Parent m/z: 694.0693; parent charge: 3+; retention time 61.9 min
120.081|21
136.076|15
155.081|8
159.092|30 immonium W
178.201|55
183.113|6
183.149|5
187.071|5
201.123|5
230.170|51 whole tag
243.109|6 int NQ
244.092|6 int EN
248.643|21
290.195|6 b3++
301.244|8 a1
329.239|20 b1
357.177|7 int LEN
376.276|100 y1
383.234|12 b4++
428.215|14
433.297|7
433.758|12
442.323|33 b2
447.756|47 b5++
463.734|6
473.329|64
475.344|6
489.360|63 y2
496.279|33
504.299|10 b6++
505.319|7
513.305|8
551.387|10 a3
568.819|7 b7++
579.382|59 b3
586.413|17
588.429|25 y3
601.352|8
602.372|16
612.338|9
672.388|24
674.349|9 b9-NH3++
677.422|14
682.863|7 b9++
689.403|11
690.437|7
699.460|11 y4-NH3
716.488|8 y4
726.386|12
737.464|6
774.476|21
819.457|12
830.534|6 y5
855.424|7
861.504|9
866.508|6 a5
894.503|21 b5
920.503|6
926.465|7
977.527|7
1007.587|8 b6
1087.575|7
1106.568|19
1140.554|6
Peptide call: (+229.16)-VIHWELENNQVLK(+229.16) [confident]
Mods: a TMT 6/10/11-plex tag on the N-terminus and a TMT 6/10/11-plex tag on K13
Theoretical neutral mass: 2079.1883 Da
Precursor mass error: -1.0 ppm
Backbone bonds with an ion: 12 of 12
Neutral mass: 2079.186 Da
Order not shown by the fragments: none
Looks chimeric with: (+229.16)-VTNGAFTGEISPGMIK(+229.16) (3+), giving 601.352 (b4) | 672.388 (b5) | 677.422 (y4) | 774.476 (y5) | 819.457 (b6) | 861.504 (y6) | 920.503 (b7) | 977.527 (b8) | 1106.568 (b9)

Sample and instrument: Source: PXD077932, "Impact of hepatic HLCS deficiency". organism=Mus musculus. Digested with trypsin. MS2 spectra: HCD, acquired on Orbitrap Fusion Lumos.